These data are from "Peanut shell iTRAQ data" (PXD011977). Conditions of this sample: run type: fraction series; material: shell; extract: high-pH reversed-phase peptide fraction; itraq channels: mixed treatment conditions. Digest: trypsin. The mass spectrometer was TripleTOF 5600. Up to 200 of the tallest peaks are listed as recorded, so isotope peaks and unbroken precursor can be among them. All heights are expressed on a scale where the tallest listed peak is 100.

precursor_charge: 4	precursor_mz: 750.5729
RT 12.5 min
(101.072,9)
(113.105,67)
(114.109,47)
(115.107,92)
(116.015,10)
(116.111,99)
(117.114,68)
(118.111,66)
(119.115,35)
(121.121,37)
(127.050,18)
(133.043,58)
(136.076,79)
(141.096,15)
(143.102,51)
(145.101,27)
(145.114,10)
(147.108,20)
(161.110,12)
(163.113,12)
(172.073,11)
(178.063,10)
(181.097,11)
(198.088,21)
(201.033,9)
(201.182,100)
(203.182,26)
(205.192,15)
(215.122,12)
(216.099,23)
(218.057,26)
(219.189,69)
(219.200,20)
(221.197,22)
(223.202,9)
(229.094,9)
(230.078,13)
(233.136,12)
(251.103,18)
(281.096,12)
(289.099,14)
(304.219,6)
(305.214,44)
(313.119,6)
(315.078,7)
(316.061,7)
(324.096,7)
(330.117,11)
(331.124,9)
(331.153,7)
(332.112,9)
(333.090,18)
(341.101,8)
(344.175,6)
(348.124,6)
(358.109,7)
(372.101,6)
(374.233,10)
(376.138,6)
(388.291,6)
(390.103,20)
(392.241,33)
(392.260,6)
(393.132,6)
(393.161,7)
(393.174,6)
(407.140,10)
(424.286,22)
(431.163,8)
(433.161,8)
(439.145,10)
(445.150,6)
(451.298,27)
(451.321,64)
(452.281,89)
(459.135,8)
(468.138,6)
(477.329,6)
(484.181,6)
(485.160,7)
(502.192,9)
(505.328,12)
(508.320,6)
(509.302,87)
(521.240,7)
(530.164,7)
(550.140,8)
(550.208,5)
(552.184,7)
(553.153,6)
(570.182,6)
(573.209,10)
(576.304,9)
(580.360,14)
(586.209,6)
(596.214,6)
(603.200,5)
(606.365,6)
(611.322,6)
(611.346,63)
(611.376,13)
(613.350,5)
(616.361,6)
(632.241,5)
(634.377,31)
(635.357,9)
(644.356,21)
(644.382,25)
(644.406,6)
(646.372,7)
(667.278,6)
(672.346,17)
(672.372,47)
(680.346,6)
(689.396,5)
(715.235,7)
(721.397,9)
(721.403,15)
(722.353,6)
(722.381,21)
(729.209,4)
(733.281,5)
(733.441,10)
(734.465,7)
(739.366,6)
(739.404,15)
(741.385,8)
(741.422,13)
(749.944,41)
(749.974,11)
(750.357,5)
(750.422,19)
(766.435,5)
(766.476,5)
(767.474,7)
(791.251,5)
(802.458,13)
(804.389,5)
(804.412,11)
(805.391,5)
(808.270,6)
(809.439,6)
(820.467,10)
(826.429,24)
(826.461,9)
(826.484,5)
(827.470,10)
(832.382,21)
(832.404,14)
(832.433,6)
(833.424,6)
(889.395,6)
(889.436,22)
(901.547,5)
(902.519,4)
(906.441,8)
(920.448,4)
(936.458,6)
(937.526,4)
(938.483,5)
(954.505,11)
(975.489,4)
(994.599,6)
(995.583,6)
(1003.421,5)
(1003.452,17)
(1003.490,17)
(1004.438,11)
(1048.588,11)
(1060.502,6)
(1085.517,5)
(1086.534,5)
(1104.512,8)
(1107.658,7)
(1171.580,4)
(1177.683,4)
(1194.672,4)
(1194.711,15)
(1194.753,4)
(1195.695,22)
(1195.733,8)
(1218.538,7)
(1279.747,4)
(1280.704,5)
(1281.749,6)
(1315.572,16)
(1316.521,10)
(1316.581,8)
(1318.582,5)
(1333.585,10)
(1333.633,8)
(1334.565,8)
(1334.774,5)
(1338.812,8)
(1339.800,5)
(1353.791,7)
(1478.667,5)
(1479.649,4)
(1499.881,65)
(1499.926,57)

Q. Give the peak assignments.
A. 451.321 (y1) | 611.346 (y2) | 739.404 (y3) | 826.429 (y4) | 954.505 (y5) | 452.281 (b1) | 509.302 (b2) | 672.372 (b3) | 832.404 (b4) | 1003.452 (b6) | 1104.512 (b7) | 1218.538 (b8) | 1333.585 (b9) | 721.397 (y3-H2O) | 722.381 (y3-NH3) | 1315.572 (b9-H2O) | 424.286 (a1) | 644.382 (a3) | 230.078 (internal-GDG) | 331.124 (internal-TND) | 101.072 (Q immonium) | 133.043 (C(cam) immonium) | 136.076 (Y immonium) | 305.214 (cleaved tag) | 113.105 (reporter ion) | 114.109 (reporter ion) | 115.107 (reporter ion) | 116.111 (reporter ion) | 117.114 (reporter ion) | 118.111 (reporter ion) | 119.115 (reporter ion) | 121.121 (reporter ion) | 1316.581 (b9-H2O isotope)

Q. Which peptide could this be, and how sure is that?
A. (itraq8)-FGYC(cam)GNTNDYC(cam)GDGC(cam)QSQC(cam)K(itraq8)
Probability correct: 99%
Apparently also in the isolation window: (itraq8)-SIEVSVEK(itraq8) (2+, m/z 749.95): 505.328 (b2) | 580.360 (y2) | 733.441 (b4) | 820.467 (b5) | 1048.588 (b7) | 1107.658 (y7)